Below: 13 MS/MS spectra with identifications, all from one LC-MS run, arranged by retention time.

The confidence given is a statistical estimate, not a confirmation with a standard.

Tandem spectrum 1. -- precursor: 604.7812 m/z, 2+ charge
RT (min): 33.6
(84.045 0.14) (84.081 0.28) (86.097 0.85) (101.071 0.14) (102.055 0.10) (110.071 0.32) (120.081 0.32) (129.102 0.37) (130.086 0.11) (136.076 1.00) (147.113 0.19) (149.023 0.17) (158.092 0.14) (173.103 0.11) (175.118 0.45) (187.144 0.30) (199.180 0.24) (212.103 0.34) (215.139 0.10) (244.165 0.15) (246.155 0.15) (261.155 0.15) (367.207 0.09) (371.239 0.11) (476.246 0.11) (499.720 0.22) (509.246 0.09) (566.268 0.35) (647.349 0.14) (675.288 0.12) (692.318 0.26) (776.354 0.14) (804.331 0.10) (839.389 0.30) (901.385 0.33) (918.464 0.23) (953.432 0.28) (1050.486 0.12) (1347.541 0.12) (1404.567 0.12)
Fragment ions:
m/z 175.118: y1 +R
m/z 246.155: y2 +A
m/z 476.246: y4 +TE
m/z 692.318: y6 +SE
m/z 839.389: y7 +F
m/z 953.432: y8 +N
m/z 1050.486: y9 +P
m/z 158.092: y1-NH3
m/z 675.288: y6-NH3
m/z 84.045: immonium E-H2O
m/z 102.055: immonium E
m/z 120.081: immonium F
Proposed sequence: SAPNFSETEAR - confident
Calculated monoisotopic mass: 1207.5469 Da | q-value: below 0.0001 | Source protein: LsmAD domain-containing protein (A0A5K4F317)

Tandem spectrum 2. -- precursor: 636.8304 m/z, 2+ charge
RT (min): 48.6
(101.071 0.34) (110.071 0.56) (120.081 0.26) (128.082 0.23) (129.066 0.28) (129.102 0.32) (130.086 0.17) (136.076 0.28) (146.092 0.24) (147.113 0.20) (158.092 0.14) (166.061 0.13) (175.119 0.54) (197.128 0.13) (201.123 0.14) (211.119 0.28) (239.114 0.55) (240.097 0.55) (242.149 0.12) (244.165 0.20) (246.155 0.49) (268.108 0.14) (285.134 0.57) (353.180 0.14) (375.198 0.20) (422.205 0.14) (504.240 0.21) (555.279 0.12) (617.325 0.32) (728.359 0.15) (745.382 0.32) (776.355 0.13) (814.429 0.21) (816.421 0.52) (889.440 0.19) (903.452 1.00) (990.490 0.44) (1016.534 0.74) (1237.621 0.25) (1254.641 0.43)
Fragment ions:
m/z 175.119: y1 +R
m/z 246.155: y2 +A
m/z 375.198: y3 +E
m/z 504.240: y4 +E
m/z 617.325: y5 +L
m/z 745.382: y6 +Q
m/z 816.421: y7 +A
m/z 903.452: y8 +S
m/z 1016.534: y9 +L
m/z 158.092: y1-NH3
m/z 728.359: y6-NH3
m/z 239.114: b2-H2O
m/z 240.097: b2-NH3
m/z 353.180: b3-NH3
m/z 101.071: a1
m/z 201.123: LS internal
m/z 242.149: QL internal
Proposed sequence: QQLSAQLEEAR - confident
Calculated monoisotopic mass: 1271.6470 Da | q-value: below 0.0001

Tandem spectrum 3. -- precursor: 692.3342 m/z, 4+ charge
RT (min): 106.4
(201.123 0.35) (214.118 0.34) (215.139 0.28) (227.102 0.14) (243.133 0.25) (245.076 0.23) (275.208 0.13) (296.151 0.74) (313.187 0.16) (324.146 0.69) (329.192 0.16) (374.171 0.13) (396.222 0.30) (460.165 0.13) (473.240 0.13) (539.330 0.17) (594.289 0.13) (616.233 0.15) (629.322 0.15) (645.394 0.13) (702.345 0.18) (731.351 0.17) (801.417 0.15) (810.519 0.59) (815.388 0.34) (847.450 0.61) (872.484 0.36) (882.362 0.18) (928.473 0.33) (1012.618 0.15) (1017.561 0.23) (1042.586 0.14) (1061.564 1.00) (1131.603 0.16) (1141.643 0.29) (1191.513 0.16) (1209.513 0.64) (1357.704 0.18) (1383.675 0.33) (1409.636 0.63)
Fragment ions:
m/z 275.208: y2 +KK
m/z 645.394: y5 +EQI
m/z 847.450: y7 +SD
m/z 1017.561: y9 +GL
m/z 1131.603: y10 +N
m/z 1357.704: y12 +PE
m/z 201.123: b2 +TV
m/z 1409.636: b12
m/z 1383.675: p^2
m/z 460.165: SDEQ internal
Proposed sequence: TVDEVLHHFESDPENGLSDEQIKK - probable
Calculated monoisotopic mass: 2765.3144 Da | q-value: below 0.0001

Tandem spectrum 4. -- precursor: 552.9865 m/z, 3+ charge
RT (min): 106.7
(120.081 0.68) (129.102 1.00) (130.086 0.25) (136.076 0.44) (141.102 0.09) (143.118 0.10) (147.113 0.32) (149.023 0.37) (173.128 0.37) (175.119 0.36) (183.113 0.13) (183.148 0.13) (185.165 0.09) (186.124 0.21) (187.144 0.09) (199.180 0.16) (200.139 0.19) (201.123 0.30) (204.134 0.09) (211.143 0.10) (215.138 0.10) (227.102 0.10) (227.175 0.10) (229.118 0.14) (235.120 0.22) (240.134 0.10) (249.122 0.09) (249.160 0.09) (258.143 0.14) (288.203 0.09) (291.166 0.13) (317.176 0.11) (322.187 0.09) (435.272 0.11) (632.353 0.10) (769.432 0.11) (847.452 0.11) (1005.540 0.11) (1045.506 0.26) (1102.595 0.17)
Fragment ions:
m/z 147.113: y1 +K
m/z 769.432: y6
m/z 1005.540: y8 +HV
m/z 1102.595: y9 +P
m/z 129.102: y1-H2O
m/z 130.086: y1-NH3
m/z 258.143: y2-NH3
m/z 211.143: b2-NH3
m/z 120.081: immonium F
Proposed sequence: VKEVVPHVFSFLQK - probable
Calculated monoisotopic mass: 1655.9399 Da | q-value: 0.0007 | Source protein: MICOS complex subunit MIC13 (Q27260)

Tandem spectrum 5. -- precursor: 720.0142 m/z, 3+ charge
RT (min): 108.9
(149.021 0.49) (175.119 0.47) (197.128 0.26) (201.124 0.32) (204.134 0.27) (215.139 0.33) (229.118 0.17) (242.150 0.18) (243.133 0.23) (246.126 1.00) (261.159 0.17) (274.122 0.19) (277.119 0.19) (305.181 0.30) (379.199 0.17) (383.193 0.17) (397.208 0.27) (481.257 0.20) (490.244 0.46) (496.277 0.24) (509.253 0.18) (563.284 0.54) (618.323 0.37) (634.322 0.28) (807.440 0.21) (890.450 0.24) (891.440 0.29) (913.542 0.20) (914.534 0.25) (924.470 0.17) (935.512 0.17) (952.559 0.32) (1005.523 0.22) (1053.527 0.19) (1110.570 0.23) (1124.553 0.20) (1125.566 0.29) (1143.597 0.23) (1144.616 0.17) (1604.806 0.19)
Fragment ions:
m/z 924.470: y7
m/z 1053.527: y8 +E
m/z 1124.553: y9 +A
m/z 274.122: b2 +C[Carbamidomethyl]I
m/z 246.126: a2
Proposed sequence: C[Carbamidomethyl]IELFEEIAEDKENYKK - probable
Calculated monoisotopic mass: 2157.0300 Da | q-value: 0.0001

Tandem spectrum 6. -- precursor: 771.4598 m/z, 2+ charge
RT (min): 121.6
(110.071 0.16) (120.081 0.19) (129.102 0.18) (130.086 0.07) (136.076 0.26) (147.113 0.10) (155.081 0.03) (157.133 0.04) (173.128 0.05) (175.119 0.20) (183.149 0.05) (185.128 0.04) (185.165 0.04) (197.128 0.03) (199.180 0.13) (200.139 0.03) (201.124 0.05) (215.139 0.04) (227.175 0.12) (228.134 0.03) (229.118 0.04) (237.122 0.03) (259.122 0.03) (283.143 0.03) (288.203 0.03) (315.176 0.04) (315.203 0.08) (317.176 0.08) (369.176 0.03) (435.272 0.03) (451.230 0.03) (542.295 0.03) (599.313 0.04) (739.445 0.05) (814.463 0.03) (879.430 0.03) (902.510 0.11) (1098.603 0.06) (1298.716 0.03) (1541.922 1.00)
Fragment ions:
m/z 175.119: y1 +R
m/z 288.203: y2 +L
m/z 435.272: y3 +F
m/z 902.510: y8
m/z 227.175: b2 +LL
m/z 1098.603: y10-NH3
m/z 1298.716: y12-NH3
m/z 199.180: a2
m/z 1541.922: p
m/z 120.081: immonium F
Proposed sequence: LLTVGRPAIGEFLR - probable
Calculated monoisotopic mass: 1540.9089 Da | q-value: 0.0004 | Source protein: Dipeptidyl peptidase 3 (G4VG40)

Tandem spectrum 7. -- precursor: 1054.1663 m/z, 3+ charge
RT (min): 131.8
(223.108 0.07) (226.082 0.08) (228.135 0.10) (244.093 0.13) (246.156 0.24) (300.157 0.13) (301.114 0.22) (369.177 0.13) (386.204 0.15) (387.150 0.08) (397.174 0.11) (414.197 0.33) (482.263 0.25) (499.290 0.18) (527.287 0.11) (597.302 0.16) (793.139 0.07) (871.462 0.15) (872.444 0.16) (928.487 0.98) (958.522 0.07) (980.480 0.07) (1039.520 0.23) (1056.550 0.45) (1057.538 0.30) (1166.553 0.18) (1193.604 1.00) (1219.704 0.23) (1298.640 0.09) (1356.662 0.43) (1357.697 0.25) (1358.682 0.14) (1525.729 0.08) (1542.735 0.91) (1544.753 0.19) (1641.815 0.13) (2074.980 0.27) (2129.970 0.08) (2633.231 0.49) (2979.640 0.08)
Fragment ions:
m/z 246.156: y2 +AR
m/z 871.462: y8
m/z 928.487: y9 +G
m/z 1056.550: y10 +Q
m/z 1193.604: y11 +H
m/z 597.302: y11^2
m/z 1356.662: y12 +Y
m/z 1542.735: y13 +W
m/z 1641.815: y14 +V
m/z 300.157: b3 +LGE
m/z 414.197: b4 +N
m/z 527.287: b5 +I
m/z 1039.520: y10-NH3
m/z 1525.729: y13-NH3
m/z 397.174: b4-NH3
m/z 386.204: a4
m/z 499.290: a5
m/z 226.082: EN-H2O internal
m/z 228.135: NI internal
m/z 244.093: EN internal
m/z 301.114: GEN internal
m/z 387.150: VGDD internal
Proposed sequence: LGENISTDTVGDDTTVWYHQGPNTLAEAR - probable
Calculated monoisotopic mass: 3159.4745 Da | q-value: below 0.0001 | Source protein: WD_REPEATS_REGION domain-containing protein (A0A5K4F0N4)

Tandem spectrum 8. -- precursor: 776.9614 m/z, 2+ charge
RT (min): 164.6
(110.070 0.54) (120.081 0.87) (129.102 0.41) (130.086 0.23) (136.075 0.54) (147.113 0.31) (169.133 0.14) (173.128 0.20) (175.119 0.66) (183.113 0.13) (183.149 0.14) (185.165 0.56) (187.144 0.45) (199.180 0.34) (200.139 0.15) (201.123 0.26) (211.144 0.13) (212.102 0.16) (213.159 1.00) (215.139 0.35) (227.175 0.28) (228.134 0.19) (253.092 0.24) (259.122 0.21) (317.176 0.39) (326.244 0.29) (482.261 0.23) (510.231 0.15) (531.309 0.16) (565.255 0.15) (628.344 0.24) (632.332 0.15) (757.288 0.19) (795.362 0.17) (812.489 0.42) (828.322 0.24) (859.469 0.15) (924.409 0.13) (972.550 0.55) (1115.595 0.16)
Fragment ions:
m/z 147.113: y1 +K
m/z 531.309: y5
m/z 812.489: y8 +PLA
m/z 213.159: b2 +VL
m/z 326.244: b3 +L
m/z 129.102: y1-H2O
m/z 130.086: y1-NH3
m/z 200.139: y2-H2O
m/z 201.123: y2-NH3
m/z 185.165: a2
m/z 482.261: PLAAE internal
Proposed sequence: VLLLGMNPLAAEIAK - probable
Calculated monoisotopic mass: 1551.9058 Da | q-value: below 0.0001 | Source protein: SUMO-activating enzyme subunit 1 (G4VBY2)

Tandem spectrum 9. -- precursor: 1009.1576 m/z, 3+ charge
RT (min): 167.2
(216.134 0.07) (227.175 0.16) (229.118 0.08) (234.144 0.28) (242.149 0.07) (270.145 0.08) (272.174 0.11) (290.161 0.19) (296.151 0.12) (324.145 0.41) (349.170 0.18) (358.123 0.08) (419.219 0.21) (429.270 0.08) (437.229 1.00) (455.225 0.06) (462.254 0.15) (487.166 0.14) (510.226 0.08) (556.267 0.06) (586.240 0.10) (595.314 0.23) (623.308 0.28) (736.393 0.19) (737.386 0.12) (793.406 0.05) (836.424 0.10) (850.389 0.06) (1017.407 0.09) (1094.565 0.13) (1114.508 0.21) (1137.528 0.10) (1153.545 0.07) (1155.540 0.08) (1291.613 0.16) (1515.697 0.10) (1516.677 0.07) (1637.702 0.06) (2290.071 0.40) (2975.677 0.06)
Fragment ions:
m/z 234.144: y2 +SK
m/z 349.170: y3 +D
m/z 462.254: y4 +I
m/z 793.406: y7 +MSI
m/z 1153.545: y10 +SC[Carbamidomethyl]I
m/z 2290.071: y21
m/z 437.229: b3 +LWH
m/z 623.308: b4 +W
m/z 736.393: b5 +I
m/z 216.134: y2-H2O
m/z 419.219: b3-H2O
m/z 272.174: a2
m/z 595.314: a4
m/z 227.175: II internal
m/z 229.118: ID internal
m/z 270.145: PAT internal
m/z 296.151: WH-CO internal
m/z 324.145: WH internal
m/z 455.225: PATGQ internal
m/z 510.226: WHW internal
m/z 556.267: PATGQT internal
Proposed sequence: LWHWIPATGQTVDETHSC[Carbamidomethyl]IMSIIDSK - probable
Calculated monoisotopic mass: 3024.4474 Da | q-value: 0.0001 | Source protein: dTMP kinase (C4PXA6)

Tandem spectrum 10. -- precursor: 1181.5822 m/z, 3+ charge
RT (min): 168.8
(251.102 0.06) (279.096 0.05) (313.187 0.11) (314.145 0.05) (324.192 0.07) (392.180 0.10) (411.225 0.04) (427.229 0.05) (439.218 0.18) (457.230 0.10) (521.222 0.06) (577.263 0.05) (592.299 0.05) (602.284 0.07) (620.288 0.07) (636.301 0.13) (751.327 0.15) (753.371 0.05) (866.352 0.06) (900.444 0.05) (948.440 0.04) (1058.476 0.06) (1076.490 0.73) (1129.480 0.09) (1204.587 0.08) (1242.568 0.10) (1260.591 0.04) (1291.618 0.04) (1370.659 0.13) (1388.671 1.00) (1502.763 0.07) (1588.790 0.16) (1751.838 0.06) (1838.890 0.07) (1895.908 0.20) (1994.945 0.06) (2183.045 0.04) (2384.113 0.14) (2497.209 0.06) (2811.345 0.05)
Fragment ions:
m/z 636.301: y5
m/z 751.327: y6 +D
m/z 866.352: y7 +D
m/z 1076.490: y9 +PL
m/z 1204.587: y10 +K
m/z 1291.618: y11 +S
m/z 1388.671: y12 +P
m/z 1588.790: y14 +SL
m/z 1751.838: y15 +Y
m/z 1838.890: y16 +S
m/z 1895.908: y17 +G
m/z 948.440: y17^2
m/z 1994.945: y18 +V
m/z 2183.045: y20 +TS
m/z 2384.113: y22 +SN
m/z 2497.209: y23 +L
m/z 457.230: b4
m/z 620.288: b5 +Y
m/z 1058.476: y9-H2O
m/z 1370.659: y12-H2O
m/z 324.192: b3-H2O
m/z 439.218: b4-H2O
m/z 602.284: b5-H2O
m/z 900.444: b8-H2O
m/z 592.299: a5
m/z 251.102: SY internal
m/z 279.096: DY internal
m/z 313.187: AQL internal
m/z 314.145: NAQ internal
m/z 392.180: LDY internal
m/z 427.229: LNAQ internal
Proposed sequence: EVLDYLNAQLSNTSVGSYSLPSKPLDDC[Carbamidomethyl]SELK - confident
Calculated monoisotopic mass: 3541.7134 Da | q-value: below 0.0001

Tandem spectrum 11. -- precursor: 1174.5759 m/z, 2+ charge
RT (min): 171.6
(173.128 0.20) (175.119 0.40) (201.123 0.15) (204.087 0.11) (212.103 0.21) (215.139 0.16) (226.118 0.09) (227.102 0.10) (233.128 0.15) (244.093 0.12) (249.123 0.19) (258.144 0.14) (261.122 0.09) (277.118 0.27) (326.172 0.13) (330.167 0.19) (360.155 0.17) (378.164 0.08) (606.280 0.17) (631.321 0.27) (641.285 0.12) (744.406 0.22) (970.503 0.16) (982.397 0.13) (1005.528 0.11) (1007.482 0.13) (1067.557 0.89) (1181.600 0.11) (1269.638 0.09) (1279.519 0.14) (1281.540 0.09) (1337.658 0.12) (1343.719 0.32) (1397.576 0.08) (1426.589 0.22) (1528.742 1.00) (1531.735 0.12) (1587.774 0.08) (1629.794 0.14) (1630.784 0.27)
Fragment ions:
m/z 175.119: y1 +R
m/z 631.321: y5
m/z 744.406: y6 +L
m/z 970.503: y8 +PE
m/z 1067.557: y9 +P
m/z 1181.600: y10 +N
m/z 1528.742: y13 +PYS
m/z 1629.794: y14 +T
m/z 277.118: b2 +FE
m/z 378.164: b3 +T
m/z 606.280: b5 +LD
m/z 360.155: b3-H2O
m/z 249.123: a2
m/z 212.103: NP internal
m/z 215.139: TL internal
m/z 227.102: PE internal
m/z 233.128: PY-CO internal
m/z 261.122: PY internal
m/z 326.172: PEV internal
m/z 330.167: TLD internal
m/z 1630.784: y14 13C
Proposed sequence: FETLDITPYSNPPELPEVMR - confident
Calculated monoisotopic mass: 2347.1406 Da | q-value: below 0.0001

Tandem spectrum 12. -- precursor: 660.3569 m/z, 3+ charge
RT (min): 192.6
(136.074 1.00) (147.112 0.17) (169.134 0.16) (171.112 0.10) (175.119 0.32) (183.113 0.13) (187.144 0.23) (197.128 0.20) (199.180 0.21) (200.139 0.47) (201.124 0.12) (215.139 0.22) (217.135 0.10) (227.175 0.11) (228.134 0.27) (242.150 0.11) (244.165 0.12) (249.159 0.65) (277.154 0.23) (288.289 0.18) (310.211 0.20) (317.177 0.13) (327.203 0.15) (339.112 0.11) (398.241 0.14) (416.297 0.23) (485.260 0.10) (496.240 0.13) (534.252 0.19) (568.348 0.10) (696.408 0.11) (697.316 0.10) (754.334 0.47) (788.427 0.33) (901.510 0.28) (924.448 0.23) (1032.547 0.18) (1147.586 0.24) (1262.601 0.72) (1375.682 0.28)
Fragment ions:
m/z 175.119: y1 +R
m/z 416.297: y3 +KL
m/z 788.427: y6 +QED
m/z 901.510: y7 +L
m/z 1032.547: y8 +M
m/z 1147.586: y9 +D
m/z 1262.601: y10 +D
m/z 1375.682: y11 +I
m/z 277.154: b2 +YI
m/z 200.139: y3-NH3^2
m/z 249.159: a2
m/z 187.144: LT-CO internal
m/z 197.128: LT-H2O internal
m/z 199.180: IL-CO internal
m/z 215.139: LT internal
m/z 227.175: IL internal
m/z 242.150: LQ internal
m/z 136.074: immonium Y
Proposed sequence: YILTLIDDMLQEDKLR - confident
Calculated monoisotopic mass: 1978.0445 Da | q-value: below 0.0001 | Source protein: V-type proton ATPase subunit H (A0A5K4F3X0)

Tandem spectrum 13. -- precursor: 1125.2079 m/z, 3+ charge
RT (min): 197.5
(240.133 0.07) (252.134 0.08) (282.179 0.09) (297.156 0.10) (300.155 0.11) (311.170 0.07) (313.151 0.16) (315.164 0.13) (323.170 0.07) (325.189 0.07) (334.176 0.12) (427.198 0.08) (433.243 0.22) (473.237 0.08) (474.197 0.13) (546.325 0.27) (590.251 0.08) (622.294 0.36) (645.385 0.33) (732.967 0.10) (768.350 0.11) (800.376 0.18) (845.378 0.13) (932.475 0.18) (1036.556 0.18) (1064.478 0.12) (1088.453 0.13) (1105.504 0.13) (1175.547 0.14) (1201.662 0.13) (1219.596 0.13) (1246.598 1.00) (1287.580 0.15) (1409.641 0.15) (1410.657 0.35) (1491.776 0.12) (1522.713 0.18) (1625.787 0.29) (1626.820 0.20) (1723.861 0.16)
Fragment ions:
m/z 433.243: y4
m/z 546.325: y5 +L
m/z 645.385: y6 +V
m/z 1036.556: y9 +EYV
m/z 1625.787: y14
m/z 334.176: b3 +YGI
m/z 1105.504: b9
m/z 845.378: b7-NH3
m/z 1088.453: b9-NH3
m/z 1287.580: b11-H2O
m/z 313.151: PNT internal
Proposed sequence: YGIIDNWNEISIVC[Carbamidomethyl]APNTNYEYVVLNTAK - probable
Calculated monoisotopic mass: 3372.6336 Da | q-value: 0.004

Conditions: Species of origin: Schistosoma mansoni. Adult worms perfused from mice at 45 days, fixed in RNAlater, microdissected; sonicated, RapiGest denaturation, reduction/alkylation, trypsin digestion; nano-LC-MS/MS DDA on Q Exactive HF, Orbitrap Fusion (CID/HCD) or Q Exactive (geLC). Recorded for this sample: material: male head; time: adult, 45 days after mouse infection; sex: male. Enzyme: trypsin.